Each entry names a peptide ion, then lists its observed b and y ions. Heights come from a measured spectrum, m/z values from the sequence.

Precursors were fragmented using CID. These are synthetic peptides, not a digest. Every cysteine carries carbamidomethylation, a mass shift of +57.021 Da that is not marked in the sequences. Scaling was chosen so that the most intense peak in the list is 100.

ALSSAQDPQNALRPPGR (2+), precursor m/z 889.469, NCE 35
426.246(13) <y4+>
430.230(1) <b5+>
553.315(100) <y10++>
582.347(1) <y5+>
610.828(2) <y11++>
673.315(8) <b7+>
674.858(1) <y12++>
725.376(2) <b14++>
753.892(2) <y14++>
766.468(2) <y7+>
797.408(2) <y15++>
853.950(3) <y16++>
880.511(26) <y8+>
1105.623(25) <y10+>
1352.692(9) <b13+>
1603.819(1) <b16+>

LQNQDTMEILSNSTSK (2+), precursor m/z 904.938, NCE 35
335.193(3) <y3+>
356.193(5) <b3+>
422.225(19) <y4+>
425.237(2) <y8++>
484.251(10) <b4+>
489.759(8) <y9++>
536.267(24) <y5+>
555.279(6) <y10++>
599.278(22) <b5+>
605.803(10) <y11++>
623.299(87) <y6+>
663.316(11) <y12++>
700.326(10) <b6+>
727.346(5) <y13++>
736.384(100) <y7+>
784.367(32) <y14++>
831.367(40) <b7+>
848.396(27) <y15++>
849.468(59) <y8+>
960.409(24) <b8+>
978.510(54) <y9+>
1073.493(36) <b9+>
1109.551(41) <y10+>
1186.577(33) <b10+>
1210.598(54) <y11+>
1273.609(8) <b11+>
1325.625(48) <y12+>
1387.652(8) <b12+>
1453.684(16) <y13+>
1474.684(3) <b13+>
1567.727(54) <y14+>
1575.732(3) <b14+>

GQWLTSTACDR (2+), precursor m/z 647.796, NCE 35
186.087(2) <b2+>
290.146(4) <y2+>
355.150(3) <y6++>
372.167(33) <b3+>
450.177(22) <y3+>
485.251(30) <b4+>
521.214(28) <y4+>
555.256(52) <y9++>
586.298(30) <b5+>
622.261(26) <y5+>
673.330(14) <b6+>
709.293(60) <y6+>
774.378(11) <b7+>
810.341(100) <y7+>
845.415(7) <b8+>
923.425(41) <y8+>
1005.446(3) <b9+>
1109.504(28) <y9+>
1120.473(3) <b10+>

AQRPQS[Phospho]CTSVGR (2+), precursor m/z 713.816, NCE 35
232.140(11) <y2+>
331.209(16) <y3+>
340.163(2) <y6++>
356.204(60) <b3+>
418.241(17) <y4+>
453.257(5) <b4+>
487.692(30) <y8++>
505.200(5) <b8++>
519.289(10) <y5+>
536.218(10) <y9++>
548.716(14) <b9++>
581.315(23) <b5+>
598.250(6) <b10++>
614.269(60) <y10++>
626.761(19) <b11++>
678.298(25) <y11++>
679.319(48) <y6+>
748.314(6) <b6+>
846.318(13) <y7+>
908.344(5) <b7+>
974.376(22) <y8+>
1009.392(5) <b8+>
1071.429(100) <y9+>
1096.424(6) <b9+>
1195.493(5) <b10+>
1227.530(2) <y10+>
1252.514(7) <b11+>

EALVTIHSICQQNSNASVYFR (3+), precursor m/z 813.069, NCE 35
243.129(3) <y3++>
314.171(8) <b3+>
322.187(20) <y2+>
371.698(3) <y6++>
382.719(3) <b7++>
413.239(8) <b4+>
426.235(3) <b8++>
472.235(7) <y8++>
482.777(3) <b9++>
485.251(100) <y3+>
514.287(3) <b5+>
529.257(7) <y9++>
562.792(5) <b10++>
584.319(37) <y4+>
593.286(22) <y10++>
627.371(12) <b6+>
657.315(17) <y11++>
671.351(80) <y5+>
690.851(64) <b12++>
737.331(37) <y12++>
742.388(53) <y6+>
747.872(36) <b13++>
764.430(8) <b7+>
791.388(59) <b14++>
793.873(7) <y13++>
837.389(7) <y14++>
848.410(17) <b15++>
851.462(5) <b8+>
856.431(47) <y7+>
883.928(54) <b16++>
905.918(7) <y15++>
927.444(29) <b17++>
943.463(56) <y8+>
962.460(12) <y16++>
964.546(31) <b9+>
976.978(22) <b18++>
1012.984(58) <y17++>
1057.506(51) <y9+>
1058.510(58) <b19++>
1062.518(42) <y18++>
1119.060(12) <y19++>
1124.577(27) <b10+>
1132.044(19) <b20++>
1154.579(2) <y20++>
1185.565(14) <y10+>
1252.635(14) <b11+>
1313.623(12) <y11+>
1380.694(7) <b12+>
1494.737(3) <b13+>

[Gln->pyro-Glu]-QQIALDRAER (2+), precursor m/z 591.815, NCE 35
175.119(20) <y1+>
240.098(18) <b2+>
304.162(4) <y2+>
323.667(7) <y5++>
353.182(71) <b3+>
375.199(28) <y3+>
380.209(6) <y6++>
404.719(2) <b7++>
415.728(13) <y7++>
424.219(46) <b4+>
440.238(1) <b8++>
472.270(18) <y8++>
504.759(2) <b9++>
531.300(40) <y4+>
536.299(4) <y9++>
537.303(13) <b5+>
646.327(8) <y5+>
652.330(1) <b6+>
759.411(8) <y6+>
808.431(17) <b7+>
830.448(6) <y7+>
879.468(8) <b8+>
1008.511(100) <b9+>

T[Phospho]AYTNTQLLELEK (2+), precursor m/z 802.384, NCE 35
253.058(2) <b2+>
276.155(5) <y2+>
389.239(25) <y3+>
416.122(36) <b3+>
517.169(4) <b4+>
518.282(53) <y4+>
594.827(5) <y10++>
631.212(21) <b5+>
676.359(37) <y11++>
711.877(2) <y12++>
732.260(3) <b6+>
744.450(100) <y6+>
860.319(2) <b7+>
872.509(17) <y7+>
973.403(34) <b8+>
1086.487(9) <b9+>
1087.599(21) <y9+>
1188.647(82) <y10+>
1215.529(7) <b10+>
1328.613(4) <b11+>
1351.710(8) <y11+>
1422.747(1) <y12+>
1457.656(8) <b12+>

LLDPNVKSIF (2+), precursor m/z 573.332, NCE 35
166.086(9) <y1+>
227.175(30) <b2+>
279.170(3) <y2+>
342.202(54) <b3+>
354.208(1) <y6++>
402.734(12) <y7++>
434.250(6) <b8++>
439.255(3) <b4+>
460.248(37) <y8++>
490.792(33) <b9++>
494.297(16) <y4+>
516.790(5) <y9++>
553.298(2) <b5+>
593.366(2) <y5+>
652.366(25) <b6+>
707.409(3) <y6+>
780.461(5) <b7+>
804.461(100) <y7+>
867.493(14) <b8+>
919.488(94) <y8+>
980.578(64) <b9+>
1032.572(3) <y9+>

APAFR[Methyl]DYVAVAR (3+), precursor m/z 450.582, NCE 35
169.097(8) <b2+>
208.634(2) <y4++>
246.156(4) <y2+>
258.169(2) <y5++>
279.163(4) <b5++>
336.677(6) <b6++>
345.224(13) <y3+>
416.262(54) <y4+>
418.208(21) <b7++>
467.743(31) <b8++>
482.272(2) <y8++>
503.261(6) <b9++>
515.330(13) <y5+>
555.806(15) <y9++>
557.319(4) <b5+>
591.325(100) <y10++>
639.851(23) <y11++>
678.393(2) <y6+>
835.410(2) <b7+>
934.478(2) <b8+>

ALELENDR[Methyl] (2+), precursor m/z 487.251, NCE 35
185.128(43) <b2+>
189.135(8) <y1+>
274.127(2) <y4++>
304.162(8) <y2+>
314.171(40) <b3+>
330.669(4) <y5++>
395.190(39) <y6++>
418.204(41) <y3+>
427.255(32) <b4+>
451.733(21) <y7++>
547.247(66) <y4+>
556.298(21) <b5+>
660.331(88) <y5+>
670.341(3) <b6+>
785.368(5) <b7+>
789.374(100) <y6+>

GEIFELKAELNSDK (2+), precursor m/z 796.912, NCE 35
262.140(5) <y2+>
300.155(12) <b3+>
349.172(11) <y3+>
444.745(5) <b8++>
447.224(8) <b4+>
452.740(1) <y8++>
463.215(18) <y4+>
509.266(7) <b9++>
565.808(1) <b10++>
573.804(6) <y10++>
576.266(43) <b5+>
647.338(44) <y11++>
666.346(3) <b12++>
689.350(23) <b6+>
703.880(89) <y12++>
705.341(34) <y6+>
723.859(2) <b13++>
768.401(6) <y13++>
776.378(100) <y7+>
817.445(3) <b7+>
888.483(20) <b8+>
904.473(63) <y8+>
1017.525(71) <b9+>
1130.609(13) <b10+>
1146.600(27) <y10+>
1244.652(5) <b11+>
1293.668(16) <y11+>
1331.684(2) <b12+>
1406.753(2) <y12+>
1446.711(14) <b13+>